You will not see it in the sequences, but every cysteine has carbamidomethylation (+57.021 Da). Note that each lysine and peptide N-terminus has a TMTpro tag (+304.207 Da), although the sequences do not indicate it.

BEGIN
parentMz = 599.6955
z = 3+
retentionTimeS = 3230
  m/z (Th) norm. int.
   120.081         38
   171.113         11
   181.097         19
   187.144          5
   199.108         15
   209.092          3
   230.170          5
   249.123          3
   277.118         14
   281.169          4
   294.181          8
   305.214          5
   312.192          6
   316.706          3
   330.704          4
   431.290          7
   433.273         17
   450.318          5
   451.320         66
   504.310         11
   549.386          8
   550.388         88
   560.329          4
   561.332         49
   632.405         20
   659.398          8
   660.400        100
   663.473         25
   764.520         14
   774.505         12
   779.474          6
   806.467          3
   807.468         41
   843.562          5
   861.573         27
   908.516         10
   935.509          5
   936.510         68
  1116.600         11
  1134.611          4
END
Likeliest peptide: QAGVFEPTIVK
Estimated probability: 99%
Also possible: none close
Modifications: only the fixed ones | Molecular formula: C71[13C]14H139N15[15N]4O22 | Calculated mass: 1796.0693 Da | Precursor mass error: -2.6 ppm | Intensity explained: 91% | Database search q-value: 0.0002 | Protein match: T-complex protein 1 subunit alpha (TCP1, P17987) | Residues: 500-510 | Species: Homo sapiens | Order not shown by the fragments: none
Interpreted peaks:
451.320 y1
550.388 y2
663.473 y3
764.520 y4
861.573 y5
431.290 y5(2+)
433.273 b1
504.310 b2
561.332 b3
660.400 b4
807.468 b5
936.510 b6
1134.611 b8
843.562 y5-H2O
1116.600 b8-H2O
632.405 a4
779.474 a5
908.516 a6
171.113 int PT-CO
181.097 int PT-H2O
199.108 int PT
249.123 int FE-CO
277.118 int FE
294.181 int PTI-H2O
312.192 int PTI
120.081 imm(F)
305.214 whole tag

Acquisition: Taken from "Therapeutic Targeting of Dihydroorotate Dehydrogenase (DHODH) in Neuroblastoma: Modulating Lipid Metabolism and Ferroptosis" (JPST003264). The biological material was derived from Homo sapiens. The sample was digested using trypsin. Instrument: Orbitrap Fusion Lumos, HCD.